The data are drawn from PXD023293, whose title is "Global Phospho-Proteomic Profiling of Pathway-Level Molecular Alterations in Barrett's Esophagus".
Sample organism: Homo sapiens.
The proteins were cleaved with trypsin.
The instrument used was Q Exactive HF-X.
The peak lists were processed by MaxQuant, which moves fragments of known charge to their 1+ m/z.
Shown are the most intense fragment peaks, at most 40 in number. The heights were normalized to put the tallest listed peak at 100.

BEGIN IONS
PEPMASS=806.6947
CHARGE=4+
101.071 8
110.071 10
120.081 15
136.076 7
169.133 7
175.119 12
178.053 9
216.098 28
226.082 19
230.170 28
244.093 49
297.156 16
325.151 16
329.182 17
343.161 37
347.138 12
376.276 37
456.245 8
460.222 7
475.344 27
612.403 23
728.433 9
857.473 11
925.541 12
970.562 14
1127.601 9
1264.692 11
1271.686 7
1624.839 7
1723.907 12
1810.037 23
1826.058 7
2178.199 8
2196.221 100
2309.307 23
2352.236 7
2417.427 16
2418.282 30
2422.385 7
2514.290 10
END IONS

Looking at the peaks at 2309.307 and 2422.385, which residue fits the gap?
A gap of 113.078 fits leucine or isoleucine (L/I), residue mass 113.084.

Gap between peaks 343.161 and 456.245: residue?
The distance between the peaks is 113.084, which fits the residue mass of leucine or isoleucine (L/I), 113.084.

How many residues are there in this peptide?
It has 24 residues.

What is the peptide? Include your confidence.
ENVIMSQILPC(cam)IK(tmt)ELVSDANQHVK(tmt), probability 99%

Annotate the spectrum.
mz,ion
376.276,y1
475.344,y2
612.403,y3
925.541,y6
1127.601,y8
1826.058,y12
2196.221,y15
2309.307,y16
2422.385,y17
244.093,b2
343.161,b3
456.245,b4
2178.199,y15-H2O
226.082,b2-H2O
325.151,b3-H2O
2352.236,b19-H2O
216.098,a2
329.182,internal-SQI
347.138,internal-MSQ
460.222,internal-IMSQ
728.433,internal-PC(cam)IK(tmt)
857.473,internal-PC(cam)IK(tmt)E
970.562,internal-PC(cam)IK(tmt)EL
101.071,imm. Q
110.071,imm. H
230.170,intact tag